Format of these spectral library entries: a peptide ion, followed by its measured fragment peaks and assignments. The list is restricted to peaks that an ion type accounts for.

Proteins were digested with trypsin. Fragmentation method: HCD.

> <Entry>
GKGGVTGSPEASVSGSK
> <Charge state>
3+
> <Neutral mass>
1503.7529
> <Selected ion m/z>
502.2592
| mass/charge | I | label |
| :-: | :-: | :-: |
| 129.10 | 942 | y(1)-H2O |
| 130.09 | 137 | y(1)-NH3 |
| 147.11 | 344 | y(1) |
| 159.08 | 106 | internal-TG |
| 186.12 | 169 | b(2) |
| 199.11 | 309 | internal-PE-CO |
| 201.12 | 93 | internal-VT |
| 227.10 | 413 | internal-PE |
| 234.14 | 103 | y(2) |
| 240.14 | 66 | internal-GVT-H2O |
| 258.15 | 74 | internal-GVT |
| 291.17 | 161 | y(3) |
| 298.14 | 95 | internal-PEA |
| 300.16 | 64 | b(4) |
| 315.17 | 92 | internal-GGVT |
| 378.20 | 476 | y(4) |
| 399.24 | 101 | b(5) |
| 422.21 | 213 | y(9)-H2O 2+ |
| 431.22 | 999 | y(9) 2+ |
| 477.27 | 190 | y(5) |
| 500.28 | 72 | b(6) |
| 557.30 | 198 | b(7) |
| 564.30 | 554 | y(6) |
| 616.34 | 76 | a(8) |
| 617.33 | 85 | y(7)-H2O |
| 626.33 | 274 | b(8)-H2O |
| 635.34 | 971 | y(7) |
| 644.34 | 499 | b(8) |
| 746.37 | 197 | y(8)-H2O |
| 764.38 | 540 | y(8) |
| 843.42 | 62 | y(9)-H2O |
| 861.43 | 390 | y(9) |
| 870.43 | 113 | b(10) |
END
Estimated probability: 99%

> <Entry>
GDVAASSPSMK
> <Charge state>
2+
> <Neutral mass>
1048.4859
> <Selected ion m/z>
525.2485
| mass/charge | I | label |
| :-: | :-: | :-: |
| 129.10 | 282 | y(1)-H2O |
| 130.09 | 124 | y(1)-NH3 |
| 143.08 | 136 | internal-AA |
| 143.12 | 332 | internal-VA-CO |
| 145.06 | 53 | a(2) |
| 147.11 | 267 | y(1) |
| 171.11 | 368 | internal-VA |
| 173.06 | 155 | b(2) |
| 185.09 | 68 | internal-SP |
| 242.15 | 193 | internal-VAA |
| 244.13 | 134 | a(3) |
| 254.11 | 72 | b(3)-H2O |
| 272.12 | 545 | b(3) |
| 278.15 | 94 | y(2) |
| 315.17 | 76 | a(4) |
| 343.16 | 124 | b(4) |
| 365.18 | 44 | y(3) |
| 414.20 | 48 | b(5) |
| 444.23 | 63 | y(4)-H2O |
| 462.24 | 559 | y(4) |
| 549.27 | 216 | y(5) |
| 636.30 | 544 | y(6) |
| 689.33 | 69 | y(7)-H2O |
| 707.34 | 901 | y(7) |
| 760.37 | 71 | y(8)-H2O |
| 778.38 | 999 | y(8) |
| 877.45 | 55 | y(9) |
END
Estimated probability: 99%